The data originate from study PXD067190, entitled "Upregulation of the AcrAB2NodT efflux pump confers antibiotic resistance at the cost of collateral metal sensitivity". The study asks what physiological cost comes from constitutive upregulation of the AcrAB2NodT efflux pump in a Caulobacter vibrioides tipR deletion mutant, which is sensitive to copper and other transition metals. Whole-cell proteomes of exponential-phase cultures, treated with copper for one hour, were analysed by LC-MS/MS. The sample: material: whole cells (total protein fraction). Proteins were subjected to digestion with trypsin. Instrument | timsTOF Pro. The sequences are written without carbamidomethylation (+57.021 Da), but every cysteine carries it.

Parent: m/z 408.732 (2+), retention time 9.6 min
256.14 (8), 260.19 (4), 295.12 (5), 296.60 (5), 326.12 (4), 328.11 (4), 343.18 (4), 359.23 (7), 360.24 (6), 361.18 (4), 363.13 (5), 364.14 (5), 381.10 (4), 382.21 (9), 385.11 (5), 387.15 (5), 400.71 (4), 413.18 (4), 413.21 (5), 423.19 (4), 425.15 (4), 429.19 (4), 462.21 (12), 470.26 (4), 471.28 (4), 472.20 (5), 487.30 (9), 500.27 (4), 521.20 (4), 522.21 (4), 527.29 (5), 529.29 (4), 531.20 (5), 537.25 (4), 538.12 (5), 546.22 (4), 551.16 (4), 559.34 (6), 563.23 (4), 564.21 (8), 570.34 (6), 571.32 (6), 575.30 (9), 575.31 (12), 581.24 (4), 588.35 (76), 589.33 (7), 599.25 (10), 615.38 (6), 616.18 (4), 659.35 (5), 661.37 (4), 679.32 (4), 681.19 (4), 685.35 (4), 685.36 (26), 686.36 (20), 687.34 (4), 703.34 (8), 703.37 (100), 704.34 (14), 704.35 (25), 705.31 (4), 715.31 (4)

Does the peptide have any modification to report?
No modifications to list.

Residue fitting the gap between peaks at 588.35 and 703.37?
Difference 115.02, in line with aspartate (D) (residue mass 115.03).

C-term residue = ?
Arginine (R).

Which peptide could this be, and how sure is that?
  LDTQIAR (confidence 0.98)

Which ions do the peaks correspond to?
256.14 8 ?
260.19 4 ?
295.12 5 ?
296.60 5 ?
326.12 4 ?
328.11 4 ?
343.18 4 y6-H2O²⁺
359.23 7 y3
360.24 6 ?
361.18 4 ?
363.13 5 ?
364.14 5 ?
381.10 4 ?
382.21 9 ?
385.11 5 ?
387.15 5 ?
400.71 4 ?
413.18 4 ?
413.21 5 ?
423.19 4 ?
425.15 4 ?
429.19 4 ?
462.21 12 ?
470.26 4 y4-NH3
471.28 4 ?
472.20 5 ?
487.30 9 y4
500.27 4 ?
521.20 4 ?
522.21 4 ?
527.29 5 ?
529.29 4 ?
531.20 5 ?
537.25 4 ?
538.12 5 ?
546.22 4 ?
551.16 4 ?
559.34 6 ?
563.23 4 ?
564.21 8 ?
570.34 6 y5-H2O
571.32 6 b5
575.30 9 ?
575.31 12 ?
581.24 4 ?
588.35 76 y5
589.33 7 ?
599.25 10 ?
615.38 6 ?
616.18 4 ?
659.35 5 ?
661.37 4 ?
679.32 4 ?
681.19 4 ?
685.35 4 ?
685.36 26 y6-H2O
686.36 20 y6-NH3
687.34 4 ?
703.34 8 ?
703.37 100 y6
704.34 14 ?
704.35 25 ?
705.31 4 ?
715.31 4 ?

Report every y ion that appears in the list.
y3, y4, y5 and y6.

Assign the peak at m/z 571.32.
m/z 571.32 is identified as b5, representing the first 5 residues (LDTQI), charge 1+.